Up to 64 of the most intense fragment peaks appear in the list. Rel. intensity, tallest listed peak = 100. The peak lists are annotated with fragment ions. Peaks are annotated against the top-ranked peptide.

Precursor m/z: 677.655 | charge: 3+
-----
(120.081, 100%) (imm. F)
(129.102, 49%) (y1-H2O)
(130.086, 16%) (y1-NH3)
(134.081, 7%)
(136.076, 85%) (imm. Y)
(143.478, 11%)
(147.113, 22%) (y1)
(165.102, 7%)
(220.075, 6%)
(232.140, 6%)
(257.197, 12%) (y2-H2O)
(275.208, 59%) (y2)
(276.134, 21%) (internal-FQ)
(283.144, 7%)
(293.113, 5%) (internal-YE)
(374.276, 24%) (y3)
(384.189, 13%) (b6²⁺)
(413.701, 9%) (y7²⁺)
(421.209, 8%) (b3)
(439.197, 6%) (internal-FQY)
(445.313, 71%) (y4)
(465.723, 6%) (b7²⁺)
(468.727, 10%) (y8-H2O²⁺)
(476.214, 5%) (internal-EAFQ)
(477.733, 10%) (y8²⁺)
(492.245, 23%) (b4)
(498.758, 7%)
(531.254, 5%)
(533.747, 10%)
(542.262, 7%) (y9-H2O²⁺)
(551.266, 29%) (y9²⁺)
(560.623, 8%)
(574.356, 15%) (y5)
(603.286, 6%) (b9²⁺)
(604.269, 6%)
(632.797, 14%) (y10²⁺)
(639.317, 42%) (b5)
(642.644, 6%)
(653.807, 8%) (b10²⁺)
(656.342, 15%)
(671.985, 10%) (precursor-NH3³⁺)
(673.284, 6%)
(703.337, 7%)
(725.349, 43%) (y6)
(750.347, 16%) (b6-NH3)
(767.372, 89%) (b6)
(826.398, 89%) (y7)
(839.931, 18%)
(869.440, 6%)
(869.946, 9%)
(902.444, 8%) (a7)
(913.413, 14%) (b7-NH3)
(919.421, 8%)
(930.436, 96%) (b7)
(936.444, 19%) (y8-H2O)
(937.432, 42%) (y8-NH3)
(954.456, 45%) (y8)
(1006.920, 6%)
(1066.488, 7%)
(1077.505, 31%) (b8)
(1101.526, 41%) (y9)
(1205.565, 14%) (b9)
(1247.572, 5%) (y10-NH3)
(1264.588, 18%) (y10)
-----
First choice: KYEAFQYFQTC[+47.9847]EAVKK
Conf.: fairly high, 90%
Competing matches: none
PTMs: trioxidation on C11; Monoisotopic mass: 2029.9455 Da; Intensity explained: 88%; Bonds covered: 13 of 15; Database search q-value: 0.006; Protein: Mitotic chromosome and X-chromosome-associated protein mix-1 (mix-1, Q09591); Position in protein: 234-249

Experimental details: The material is from Caenorhabditis elegans. Protease used: trypsin. Tandem mass spectra were obtained on Orbitrap Ascend.